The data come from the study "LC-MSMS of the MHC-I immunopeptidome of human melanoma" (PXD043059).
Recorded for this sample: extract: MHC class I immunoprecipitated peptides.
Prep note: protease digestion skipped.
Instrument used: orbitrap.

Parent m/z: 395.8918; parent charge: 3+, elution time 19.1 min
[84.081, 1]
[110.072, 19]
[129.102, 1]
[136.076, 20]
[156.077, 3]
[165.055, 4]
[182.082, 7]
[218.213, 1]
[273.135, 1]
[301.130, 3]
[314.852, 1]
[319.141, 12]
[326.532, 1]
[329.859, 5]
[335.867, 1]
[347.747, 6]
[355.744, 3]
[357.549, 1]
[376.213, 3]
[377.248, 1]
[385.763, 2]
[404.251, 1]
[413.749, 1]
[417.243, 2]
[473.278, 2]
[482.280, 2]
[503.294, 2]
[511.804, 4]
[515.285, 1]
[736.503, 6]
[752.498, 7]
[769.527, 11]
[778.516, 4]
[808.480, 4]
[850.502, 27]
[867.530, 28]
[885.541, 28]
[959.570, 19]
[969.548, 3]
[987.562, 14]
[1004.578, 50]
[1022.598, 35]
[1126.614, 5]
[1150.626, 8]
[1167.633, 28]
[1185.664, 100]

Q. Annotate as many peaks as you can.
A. 182.082 y1, 319.141 y2, 515.285 y8++, 752.498 b6, 867.530 b7, 1004.578 b8, 301.130 y2-H2O, 850.502 b7-NH3, 987.562 b8-NH3, 1185.664 parent, 110.072 immonium H, 136.076 immonium Y

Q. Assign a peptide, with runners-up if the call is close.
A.
1. RLARVRDHY [0.99]

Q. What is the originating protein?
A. DNA-directed RNA polymerases I and III subunit RPAC1 (POLR1C, O15160), residues 298 to 306.